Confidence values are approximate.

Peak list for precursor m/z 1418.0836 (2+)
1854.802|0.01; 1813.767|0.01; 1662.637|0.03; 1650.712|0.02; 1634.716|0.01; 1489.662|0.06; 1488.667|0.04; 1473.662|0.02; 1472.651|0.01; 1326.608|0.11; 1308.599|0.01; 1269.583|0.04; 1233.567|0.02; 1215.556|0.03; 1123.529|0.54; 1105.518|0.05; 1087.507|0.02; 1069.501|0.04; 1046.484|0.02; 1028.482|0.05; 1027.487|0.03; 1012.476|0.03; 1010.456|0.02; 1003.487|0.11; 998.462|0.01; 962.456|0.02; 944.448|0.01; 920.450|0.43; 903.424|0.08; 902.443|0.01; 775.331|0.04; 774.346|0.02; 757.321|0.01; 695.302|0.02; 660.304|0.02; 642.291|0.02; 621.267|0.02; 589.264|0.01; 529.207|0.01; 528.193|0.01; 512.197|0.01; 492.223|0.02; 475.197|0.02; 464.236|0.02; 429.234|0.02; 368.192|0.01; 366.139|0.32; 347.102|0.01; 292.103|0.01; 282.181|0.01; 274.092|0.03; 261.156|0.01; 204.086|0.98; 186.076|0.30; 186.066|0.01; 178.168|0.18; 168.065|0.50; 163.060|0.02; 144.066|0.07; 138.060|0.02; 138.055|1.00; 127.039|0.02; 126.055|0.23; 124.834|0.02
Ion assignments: 261.156: y2 +NK, 492.223: y4 +C(+57.02)A, 621.267: y5 +E, 429.234: b4, 589.264: b5 +C(+57.02), 660.304: b6 +A, 774.346: b7 +N, 475.197: y4-NH3, 282.181: b3-H2O, 642.291: b6-H2O, 757.321: b7-NH3, 138.055: ox HexNAc fragment, 144.066: ox HexNAc fragment, 168.065: ox HexNAc-2H2O, 186.076: ox HexNAc-H2O, 204.086: ox HexNAc, 366.139: ox HexHexNAc, 512.197: ox HexHexNAcFuc, 528.193: ox Hex2HexNAc, 920.450: Y0, 1123.529: Y1, 1269.583: Y1+Fuc, 1326.608: Y2, 1488.667: Y3, 1650.712: Y4, 1489.662: Y3 isotope
First choice: LSVEC(+57.02)ANK, glycosylated (about 1915 Da of glycan, composition uncertain) - 90%

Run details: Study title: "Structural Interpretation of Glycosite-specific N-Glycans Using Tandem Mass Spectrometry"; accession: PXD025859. Sample details: organism: Mus musculus; material: brain; treatment: untreated; extract: C18 desalting, MAX then HILIC glycopeptide enrichment. Peptides were generated by digestion with trypsin. Acquired on Orbitrap Fusion Lumos with HCD.